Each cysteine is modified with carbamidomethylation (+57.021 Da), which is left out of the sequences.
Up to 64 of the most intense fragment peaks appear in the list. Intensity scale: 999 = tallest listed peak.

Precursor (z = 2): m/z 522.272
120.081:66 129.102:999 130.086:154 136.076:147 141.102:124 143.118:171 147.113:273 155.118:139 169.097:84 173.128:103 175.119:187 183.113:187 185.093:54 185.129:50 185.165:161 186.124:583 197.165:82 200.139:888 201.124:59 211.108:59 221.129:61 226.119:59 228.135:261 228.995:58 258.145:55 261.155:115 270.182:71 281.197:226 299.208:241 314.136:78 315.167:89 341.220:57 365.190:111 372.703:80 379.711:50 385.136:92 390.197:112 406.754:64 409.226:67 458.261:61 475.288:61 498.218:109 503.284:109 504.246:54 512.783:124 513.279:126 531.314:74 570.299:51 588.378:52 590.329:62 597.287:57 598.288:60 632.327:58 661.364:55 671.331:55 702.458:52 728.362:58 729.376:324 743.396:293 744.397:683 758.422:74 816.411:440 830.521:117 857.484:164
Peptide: NISPELNEK (confident, 99%)
PTMs: none
Molecular formula: C44H74N12O17
Theoretical neutral mass: 1042.5295 Da
Share of listed intensity explained: 41%
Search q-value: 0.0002
Order taken from the database: N1-I2, N7-E8
Ions assigned:
120.081 66 ?
129.102 999 y1-H2O
130.086 154 y1-NH3
136.076 147 ?
141.102 124 ?
143.118 171 ?
147.113 273 y1
155.118 139 ?
169.097 84 ?
173.128 103 ?
175.119 187 ?
183.113 187 ?
185.093 54 ?
185.129 50 ?
185.165 161 ?
186.124 583 ?
197.165 82 ?
200.139 888 a2
201.124 59 ?
211.108 59 b2-NH3
221.129 61 ?
226.119 59 ?
228.135 261 b2
228.995 58 ?
258.145 55 y2-H2O
261.155 115 ?
270.182 71 ?
281.197 226 ?
299.208 241 ?
314.136 78 int. SPE
315.167 89 b3
341.220 57 ?
365.190 111 y6++
372.703 80 ?
379.711 50 ?
385.136 92 ?
390.197 112 y3
406.754 64 ?
409.226 67 ?
458.261 61 ?
475.288 61 ?
498.218 109 ?
503.284 109 y4
504.246 54 ?
512.783 124 ?
513.279 126 ?
531.314 74 ?
570.299 51 ?
588.378 52 ?
590.329 62 ?
597.287 57 ?
598.288 60 ?
632.327 58 y5
661.364 55 ?
671.331 55 ?
702.458 52 ?
728.362 58 ?
729.376 324 y6
743.396 293 ?
744.397 683 ?
758.422 74 ?
816.411 440 y7
830.521 117 ?
857.484 164 ?

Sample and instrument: Peptides were produced with trypsin as the protease. Data were collected with HCD fragmentation on Orbitrap Exploris 480.